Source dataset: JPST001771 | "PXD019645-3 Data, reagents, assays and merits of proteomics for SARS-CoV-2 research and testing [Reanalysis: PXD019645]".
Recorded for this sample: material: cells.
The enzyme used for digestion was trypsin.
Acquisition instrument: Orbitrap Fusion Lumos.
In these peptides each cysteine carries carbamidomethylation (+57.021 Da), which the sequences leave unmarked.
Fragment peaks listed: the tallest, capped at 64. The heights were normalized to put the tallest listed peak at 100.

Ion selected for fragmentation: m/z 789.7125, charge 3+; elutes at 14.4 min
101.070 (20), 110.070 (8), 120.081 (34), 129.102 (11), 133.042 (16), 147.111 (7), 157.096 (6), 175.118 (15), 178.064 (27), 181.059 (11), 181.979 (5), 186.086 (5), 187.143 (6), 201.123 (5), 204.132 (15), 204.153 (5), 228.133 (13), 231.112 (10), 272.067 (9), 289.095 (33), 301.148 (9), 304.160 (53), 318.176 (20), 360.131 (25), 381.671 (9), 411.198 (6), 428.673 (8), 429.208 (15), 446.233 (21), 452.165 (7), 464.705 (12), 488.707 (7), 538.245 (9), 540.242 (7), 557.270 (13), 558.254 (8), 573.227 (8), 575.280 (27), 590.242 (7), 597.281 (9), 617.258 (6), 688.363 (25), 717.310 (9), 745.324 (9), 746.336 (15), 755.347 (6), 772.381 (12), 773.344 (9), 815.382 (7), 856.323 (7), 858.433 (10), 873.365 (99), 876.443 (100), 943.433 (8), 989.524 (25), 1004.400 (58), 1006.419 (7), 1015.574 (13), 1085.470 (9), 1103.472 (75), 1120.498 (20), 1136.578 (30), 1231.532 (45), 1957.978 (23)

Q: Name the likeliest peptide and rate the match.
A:
1) CQAFTHQMVQFLSTLEQNGK	0.99

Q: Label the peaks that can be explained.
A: immonium Q (101.070); immonium H (110.070); immonium F (120.081); y1-H2O (129.102); a1 (133.042); y1 (147.111); int. LS (201.123); y2 (204.132); int. VQ (228.133); b2-NH3 (272.067); b2 (289.095); y3-NH3 (301.148); y3 (318.176); b3 (360.131); b7-NH3++ (428.673); y4-NH3 (429.208); y4 (446.233); y5-H2O (557.270); y5-NH3 (558.254); y5 (575.280); b5-H2O (590.242); y6 (688.363); b12++ (746.336); y7-NH3 (772.381); b7-NH3 (856.323); y8-H2O (858.433); b7 (873.365); y8 (876.443); y9 (989.524); b8 (1004.400); b9-H2O (1085.470); b9 (1103.472); y10 (1136.578); b10 (1231.532)

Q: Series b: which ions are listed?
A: b2, b3, b7, b8, b9, b10 and b12.

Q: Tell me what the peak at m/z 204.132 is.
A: The ion at m/z 204.132 is y2, corresponding to the last 2 residues (GK), charge 1+.